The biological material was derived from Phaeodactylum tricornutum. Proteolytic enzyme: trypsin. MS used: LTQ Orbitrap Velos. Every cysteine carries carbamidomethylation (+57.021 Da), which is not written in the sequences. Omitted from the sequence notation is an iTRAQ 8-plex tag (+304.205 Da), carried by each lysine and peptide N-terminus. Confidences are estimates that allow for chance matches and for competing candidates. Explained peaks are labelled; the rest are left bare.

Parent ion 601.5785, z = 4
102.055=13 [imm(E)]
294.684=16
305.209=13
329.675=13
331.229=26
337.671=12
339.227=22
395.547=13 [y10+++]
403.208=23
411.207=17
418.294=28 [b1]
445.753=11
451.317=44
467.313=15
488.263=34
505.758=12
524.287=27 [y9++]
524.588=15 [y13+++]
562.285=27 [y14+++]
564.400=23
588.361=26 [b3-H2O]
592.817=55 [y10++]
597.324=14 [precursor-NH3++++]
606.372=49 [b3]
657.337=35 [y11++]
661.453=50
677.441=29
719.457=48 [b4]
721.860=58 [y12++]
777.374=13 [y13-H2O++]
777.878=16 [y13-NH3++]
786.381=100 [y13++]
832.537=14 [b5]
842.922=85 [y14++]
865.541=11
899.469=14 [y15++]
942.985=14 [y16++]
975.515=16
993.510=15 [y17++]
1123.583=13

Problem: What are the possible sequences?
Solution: ITSILEEEHANTGLPYRR
P(correct): 99%
Competing matches: n/a

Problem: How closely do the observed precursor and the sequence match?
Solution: From the calculated m/z, 601.5788, an error of -0.5 ppm follows.

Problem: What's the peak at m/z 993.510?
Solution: Ion: y17++. m/z: 993.510. Corresponds to the last 17 residues (TSILEEEHANTGLPYRR), charge 2+.

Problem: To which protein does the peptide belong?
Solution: Phospholipase/carboxylesterase/thioesterase domain-containing protein (PTTT1_LOCUS18482, A0A8J9X2Q3), residues 56 to 73.

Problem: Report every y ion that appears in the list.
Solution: y9, y10, y11, y12, y13, y14, y15, y16 and y17.